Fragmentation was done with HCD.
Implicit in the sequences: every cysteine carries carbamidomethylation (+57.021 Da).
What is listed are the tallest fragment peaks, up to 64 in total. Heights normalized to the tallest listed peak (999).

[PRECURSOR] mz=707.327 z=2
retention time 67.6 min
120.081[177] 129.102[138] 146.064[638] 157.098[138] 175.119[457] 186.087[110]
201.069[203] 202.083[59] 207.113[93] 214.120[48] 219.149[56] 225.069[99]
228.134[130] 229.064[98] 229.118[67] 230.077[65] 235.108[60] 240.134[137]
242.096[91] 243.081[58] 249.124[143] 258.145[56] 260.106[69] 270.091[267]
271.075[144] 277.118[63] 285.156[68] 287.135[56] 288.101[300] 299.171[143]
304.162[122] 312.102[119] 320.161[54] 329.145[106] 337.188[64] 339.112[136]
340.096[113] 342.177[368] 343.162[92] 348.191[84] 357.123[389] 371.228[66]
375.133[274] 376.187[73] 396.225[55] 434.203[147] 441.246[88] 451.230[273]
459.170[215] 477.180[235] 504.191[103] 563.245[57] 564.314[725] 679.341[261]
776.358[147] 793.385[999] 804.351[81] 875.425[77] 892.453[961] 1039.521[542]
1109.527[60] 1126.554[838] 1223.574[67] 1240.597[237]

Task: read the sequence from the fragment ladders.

The precursor is at m/z 707.327, its charge is 2+, and its neutral mass is 1412.639 Da.

Start at 19.018 (water plus a proton) and follow the y series from the C-terminus:
y1 175.119: +156.101 = R
y2 304.162: +129.043 = E
y3 451.230: +147.068 = F
y4 564.314: +113.084 = L/I
y5 679.341: +115.027 = D
y6 793.385: +114.044 = N
y7 892.453: +99.068 = V
y8 1039.521: +147.068 = F
y9 1126.554: +87.033 = S
y10 1240.597: +114.043 = N
Remaining mass between the last y ion and MH+: 173.05 = M with the terminal +42.01

Take a proton (1.007) as the start and read the b series from the N-terminus:
b? 288.101: +287.094 = residues left unassigned
b? 375.133: +87.032 = S

The matching peptide is (+42.01)-MNSFVNDIFER; 1412.639 Da is its calculated mass. The ladders do not distinguish L from I.

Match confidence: very strong
Matched peaks: {"y1": 175.119, "y2": 304.162, "y3": 451.230, "y4": 564.314, "y5": 679.341, "y6": 793.385, "y7": 892.453, "y8": 1039.521, "y9": 1126.554, "y10": 1240.597, "b2": 288.101, "b3": 375.133, "y2-17": 287.135, "y3-17": 434.203, "y6-17": 776.358, "y7-17": 875.425, "y9-17": 1109.527, "y10-17": 1223.574, "b2-18": 270.091, "b2-17": 271.075, "b3-18": 357.123, "b4-18": 504.191, "a1": 146.064, "a2": 260.106, "internal-NS": 202.083, "internal-SF-28": 207.113, "internal-VN": 214.120, "internal-DI": 229.118, "internal-ND": 230.077, "internal-SF": 235.108, "internal-FE-28": 249.124, "internal-FE": 277.118, "internal-VND": 329.145, "internal-NDI": 343.162, "internal-DIF": 376.187, "F immonium": 120.081}